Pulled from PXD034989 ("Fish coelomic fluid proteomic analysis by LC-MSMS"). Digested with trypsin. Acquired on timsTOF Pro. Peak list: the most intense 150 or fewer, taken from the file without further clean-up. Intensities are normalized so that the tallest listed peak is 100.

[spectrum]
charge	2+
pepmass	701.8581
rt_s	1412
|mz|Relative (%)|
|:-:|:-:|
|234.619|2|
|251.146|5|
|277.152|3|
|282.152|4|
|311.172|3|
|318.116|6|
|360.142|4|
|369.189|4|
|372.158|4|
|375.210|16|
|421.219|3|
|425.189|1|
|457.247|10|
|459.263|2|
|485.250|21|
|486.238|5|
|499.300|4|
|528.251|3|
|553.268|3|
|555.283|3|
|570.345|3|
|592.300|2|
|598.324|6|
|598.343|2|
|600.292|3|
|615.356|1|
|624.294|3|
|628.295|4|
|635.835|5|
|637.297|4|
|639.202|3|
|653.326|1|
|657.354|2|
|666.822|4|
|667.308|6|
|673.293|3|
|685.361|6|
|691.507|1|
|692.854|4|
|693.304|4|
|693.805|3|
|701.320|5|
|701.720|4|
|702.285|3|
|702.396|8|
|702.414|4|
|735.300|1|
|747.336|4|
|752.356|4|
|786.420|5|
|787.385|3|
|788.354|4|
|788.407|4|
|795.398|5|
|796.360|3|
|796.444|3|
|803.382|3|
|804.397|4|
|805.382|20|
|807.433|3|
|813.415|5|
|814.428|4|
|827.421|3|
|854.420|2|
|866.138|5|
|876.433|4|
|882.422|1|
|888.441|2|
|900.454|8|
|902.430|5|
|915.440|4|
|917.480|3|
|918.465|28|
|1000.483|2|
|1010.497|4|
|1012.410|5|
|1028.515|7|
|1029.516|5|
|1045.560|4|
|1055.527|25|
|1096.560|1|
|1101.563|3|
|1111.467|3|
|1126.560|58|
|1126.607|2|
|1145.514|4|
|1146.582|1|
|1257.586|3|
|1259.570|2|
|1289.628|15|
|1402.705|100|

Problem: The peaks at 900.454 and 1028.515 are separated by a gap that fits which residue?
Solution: Gap of 128.061 observed, consistent with residue mass 128.059 for glutamine (Q).

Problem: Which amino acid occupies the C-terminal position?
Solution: Residue: lysine (K).

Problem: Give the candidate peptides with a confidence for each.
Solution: LYAHLSQSQPMK (confident)

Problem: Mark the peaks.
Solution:
ion	m/z
b2	277.152
y3	375.210
b4	485.250
y4-NH3	486.238
y10-NH3++	555.283
b5	598.343
b6	685.361
precursor-H2O++	692.854
y7-H2O	787.385
y7-NH3	788.354
b7-H2O	795.398
y7	805.382
b7	813.415
b8	900.454
y8	918.465
b9-H2O	1010.497
b9	1028.515
b9 13C	1029.516
y9	1055.527
y10	1126.560
y11	1289.628
precursor	1402.705

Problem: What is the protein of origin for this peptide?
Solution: C1 inhibitor (c1 Inh, Q70W32, Oncorhynchus mykiss), residues 263 to 274; the same sequence is also encoded elsewhere (other genes: 6).

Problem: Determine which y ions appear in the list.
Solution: y3, y7, y8, y9, y10 and y11.

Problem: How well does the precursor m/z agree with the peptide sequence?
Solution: Calculated m/z: 701.8610; error: -4.1 ppm.